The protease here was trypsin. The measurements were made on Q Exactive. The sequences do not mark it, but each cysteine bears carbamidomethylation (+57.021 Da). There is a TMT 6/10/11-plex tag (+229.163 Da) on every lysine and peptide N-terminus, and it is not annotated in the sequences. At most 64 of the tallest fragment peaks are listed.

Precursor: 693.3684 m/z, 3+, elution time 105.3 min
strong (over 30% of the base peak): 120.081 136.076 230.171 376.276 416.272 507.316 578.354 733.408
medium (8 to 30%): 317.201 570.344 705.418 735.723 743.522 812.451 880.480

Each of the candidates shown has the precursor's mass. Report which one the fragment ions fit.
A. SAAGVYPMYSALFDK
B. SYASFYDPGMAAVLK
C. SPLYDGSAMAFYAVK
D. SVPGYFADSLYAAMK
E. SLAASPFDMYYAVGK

Chosen: D (SVPGYFADSLYAAMK).

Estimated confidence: high
Fragment annotation: {"y(1)": 376.28, "y(2)": 507.32, "y(3)": 578.35, "y(5)": 812.45, "b(1)": 317.20, "b(2)": 416.27, "b(4)": 570.34, "b(5)": 733.41, "b(6)": 880.48, "a(5)": 705.42, "imm(F)": 120.08, "imm(Y)": 136.08, "tag ion": 230.17}